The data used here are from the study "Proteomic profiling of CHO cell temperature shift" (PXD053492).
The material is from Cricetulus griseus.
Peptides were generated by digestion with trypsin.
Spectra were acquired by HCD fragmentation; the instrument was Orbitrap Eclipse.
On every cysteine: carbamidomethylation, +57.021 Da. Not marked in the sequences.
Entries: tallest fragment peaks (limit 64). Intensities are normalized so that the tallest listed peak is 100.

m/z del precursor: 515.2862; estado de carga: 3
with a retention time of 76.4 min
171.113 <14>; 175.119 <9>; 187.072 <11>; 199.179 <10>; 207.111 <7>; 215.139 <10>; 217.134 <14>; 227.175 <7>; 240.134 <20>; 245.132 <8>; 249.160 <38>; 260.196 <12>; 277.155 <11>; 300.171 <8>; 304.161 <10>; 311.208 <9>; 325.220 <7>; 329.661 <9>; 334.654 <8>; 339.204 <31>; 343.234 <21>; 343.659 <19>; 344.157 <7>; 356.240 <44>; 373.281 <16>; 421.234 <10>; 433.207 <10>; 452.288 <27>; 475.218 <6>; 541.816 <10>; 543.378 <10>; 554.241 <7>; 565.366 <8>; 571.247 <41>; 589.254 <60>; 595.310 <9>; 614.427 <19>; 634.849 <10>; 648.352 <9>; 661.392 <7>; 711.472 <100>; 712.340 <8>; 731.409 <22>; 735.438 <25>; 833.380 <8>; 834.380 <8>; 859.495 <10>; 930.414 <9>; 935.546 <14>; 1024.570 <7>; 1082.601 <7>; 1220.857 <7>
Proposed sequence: NKDSGSPFPAAVILK
ID confidence: confident
Modifications: none | Molecular formula: C70H114N18O21 | Calculated monoisotopic mass: 1542.8406 Da | Mass error: -2.5 ppm | Bond coverage: 7 of 14 | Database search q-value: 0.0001 | Protein's organism: Cricetulus griseus | Neutral mass: 1542.837 Da
Peak annotations: 171.11 (int(AV)), 199.18 (int(IL-CO)), 227.18 (int(IL)), 240.13 (int(PAA)), 260.20 (y2), 334.65 (b7-H2O++), 339.20 (int(PAAV)), 343.66 (b7++), 356.24 (y7++), 373.28 (y3), 452.29 (int(PAAVI)), 541.82 (y11-NH3++), 543.38 (y5), 565.37 (int(PAAVIL)), 571.25 (b6-H2O), 589.25 (b6), 614.43 (y6), 711.47 (y7), 833.38 (b8), 834.38 (b8 isotope), 930.41 (b9)